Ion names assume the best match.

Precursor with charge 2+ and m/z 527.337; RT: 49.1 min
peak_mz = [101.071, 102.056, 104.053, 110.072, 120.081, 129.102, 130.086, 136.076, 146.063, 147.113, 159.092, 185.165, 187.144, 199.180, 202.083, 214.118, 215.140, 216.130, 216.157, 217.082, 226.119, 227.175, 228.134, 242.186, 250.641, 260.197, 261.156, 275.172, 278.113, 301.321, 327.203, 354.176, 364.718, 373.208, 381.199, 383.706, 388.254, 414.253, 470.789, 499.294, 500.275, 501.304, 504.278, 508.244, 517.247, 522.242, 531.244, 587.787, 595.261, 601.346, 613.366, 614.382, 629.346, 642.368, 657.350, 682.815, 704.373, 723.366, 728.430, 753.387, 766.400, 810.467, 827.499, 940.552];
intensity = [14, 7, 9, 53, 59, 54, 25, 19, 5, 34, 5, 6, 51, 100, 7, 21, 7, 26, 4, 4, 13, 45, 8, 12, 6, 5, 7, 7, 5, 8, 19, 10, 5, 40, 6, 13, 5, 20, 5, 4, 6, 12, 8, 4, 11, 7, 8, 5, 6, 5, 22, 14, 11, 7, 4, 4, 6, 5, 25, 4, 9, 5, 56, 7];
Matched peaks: {"102.06": "imm. E", "129.10": "y1-H2O", "130.09": "y1-NH3", "147.11": "y1", "199.18": "a2", "227.18": "b2", "327.20": "IVN internal", "364.72": "y6^2", "373.21": "y3", "414.25": "y7^2", "501.30": "y4", "614.38": "y5", "728.43": "y6", "810.47": "y7-NH3", "827.50": "y7"}
Peptide call: LIVNLKPEK
ID confidence: confident, 99%
Calculated monoisotopic mass: 1052.6594 Da | Cleavages seen: 6 of 8 | Source protein: Receptor-type tyrosine-protein phosphatase delta (Ptprd, Q64487) | Protein positions: 1071-1079

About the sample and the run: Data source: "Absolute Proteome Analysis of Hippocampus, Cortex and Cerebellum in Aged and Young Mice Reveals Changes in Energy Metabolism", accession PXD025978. Origin (species): Mus musculus. Proteolytic enzyme: trypsin. Mass spectrometer Q Exactive HF, fragmentation HCD.